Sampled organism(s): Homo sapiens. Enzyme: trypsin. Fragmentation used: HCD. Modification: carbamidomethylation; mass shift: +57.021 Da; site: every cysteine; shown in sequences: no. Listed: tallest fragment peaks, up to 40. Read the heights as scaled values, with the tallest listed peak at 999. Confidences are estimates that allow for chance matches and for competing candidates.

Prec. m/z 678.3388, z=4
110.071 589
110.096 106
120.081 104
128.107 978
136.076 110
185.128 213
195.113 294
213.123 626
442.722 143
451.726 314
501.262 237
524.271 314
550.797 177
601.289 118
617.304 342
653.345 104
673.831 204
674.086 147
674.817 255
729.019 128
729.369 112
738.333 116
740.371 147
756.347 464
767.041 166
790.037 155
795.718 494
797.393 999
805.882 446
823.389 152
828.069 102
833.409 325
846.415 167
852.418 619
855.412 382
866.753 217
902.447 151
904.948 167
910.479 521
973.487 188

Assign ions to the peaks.
y5 at 653.345; y6 +S at 740.371; y7 +G at 797.393; y8 +L at 910.479; y9^2+ +H at 524.271; y11^2+ +GE at 617.304; y12^2+ +D at 674.817; y13^2+ +Y at 756.347; y14^2+ +V at 805.882; y15^2+ +V at 855.412; y16^2+ +V at 904.948; y17^2+ +H at 973.487; y21^3+ at 795.718; y22^3+ +I at 833.409; y23^3+ +G at 852.418; b2 +[+42.0106]-LG at 213.123; b8 at 902.447; b8^2+ at 451.726; b9^2+ +V at 501.262; b10^2+ +V at 550.797; y15-18^2+ at 846.415; b2-18 at 195.113; b8-18^2+ at 442.722; a1 at 128.107; a2 at 185.128; precursor-18^4+ at 673.831; precursor-17^4+ at 674.086; Imm-H at 110.071; Imm-F at 120.081; Imm-Y at 136.076

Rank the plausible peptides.
1. [+42.0106]-LGISNHTHVVVYDGEHLGSFYAPR [99%]

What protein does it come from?
Thiosulfate sulfurtransferase (TST, Q16762), residues 88 to 111.

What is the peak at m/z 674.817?
For m/z 674.817, the assignment is y12^2+: the last 12 residues (DGEHLGSFYAPR), charge 2+.